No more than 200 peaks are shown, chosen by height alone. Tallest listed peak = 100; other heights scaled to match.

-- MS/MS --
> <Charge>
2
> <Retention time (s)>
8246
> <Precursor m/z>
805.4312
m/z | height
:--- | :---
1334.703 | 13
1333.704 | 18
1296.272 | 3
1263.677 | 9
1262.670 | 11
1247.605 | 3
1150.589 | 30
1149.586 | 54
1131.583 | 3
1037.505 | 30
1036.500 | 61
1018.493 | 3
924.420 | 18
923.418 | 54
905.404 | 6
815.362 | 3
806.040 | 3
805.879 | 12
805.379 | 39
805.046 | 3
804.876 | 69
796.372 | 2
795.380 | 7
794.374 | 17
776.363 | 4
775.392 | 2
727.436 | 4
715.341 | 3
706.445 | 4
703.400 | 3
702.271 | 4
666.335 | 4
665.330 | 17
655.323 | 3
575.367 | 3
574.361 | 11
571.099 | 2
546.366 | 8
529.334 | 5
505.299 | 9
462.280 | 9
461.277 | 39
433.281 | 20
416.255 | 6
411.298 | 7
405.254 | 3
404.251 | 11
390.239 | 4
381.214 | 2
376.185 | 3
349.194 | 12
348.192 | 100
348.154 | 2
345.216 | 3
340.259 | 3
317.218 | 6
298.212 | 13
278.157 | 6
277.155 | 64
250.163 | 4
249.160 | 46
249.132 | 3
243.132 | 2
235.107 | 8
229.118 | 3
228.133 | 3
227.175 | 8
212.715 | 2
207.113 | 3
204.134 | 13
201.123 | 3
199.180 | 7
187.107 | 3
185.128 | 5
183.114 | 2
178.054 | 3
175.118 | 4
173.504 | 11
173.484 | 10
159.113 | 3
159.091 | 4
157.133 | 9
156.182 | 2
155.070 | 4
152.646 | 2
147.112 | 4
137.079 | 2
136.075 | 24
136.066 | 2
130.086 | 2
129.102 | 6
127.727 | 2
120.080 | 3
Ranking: {"IYAILIEEC(cam)TSLGK": "almost certain"}
PTMs: carbamidomethylation on C9; Formula: C72H120N16O23S; Precursor error: +2.8 ppm; Share of listed intensity explained: 77%; Cleavages seen: 12 of 13; Order not shown by the fragments: I1-Y2
Explained peaks:
129.102,y1-H2O
130.086,y1-NH3
136.075,Y immonium
137.079,Y immonium 13C
147.112,y1
157.133,int AI-CO
183.114,int SL-H2O
185.128,int AI
187.107,y2-NH3
199.180,int IL-CO
201.123,int SL
204.134,y2
207.113,int YA-CO
227.175,int IL
235.107,int YA
243.132,int IE
249.160,a2
250.163,a2 13C
277.155,b2
278.157,b2 13C
298.212,int AIL
317.218,y3
340.259,int ILI
348.192,b3
349.194,b3 13C
404.251,y4
405.254,y4 13C
411.298,int AILI
433.281,a4
461.277,b4
462.280,b4 13C
505.299,y5
546.366,a5
574.361,b5
575.367,b5 13C
665.330,y6
666.335,y6 13C
776.363,y7-H2O
794.374,y7
795.380,y7 13C
905.404,y8-H2O
923.418,y8
924.420,y8 13C
1018.493,y9-H2O
1036.500,y9
1037.505,y9 13C
1131.583,y10-H2O
1149.586,y10
1150.589,y10 13C
1262.670,y11
1263.677,y11 13C
1333.704,y12
1334.703,y12 13C

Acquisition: In terms of species, the sample is from Mus musculus. enzyme=trypsin. Acquisition: HCD on Orbitrap Fusion Lumos.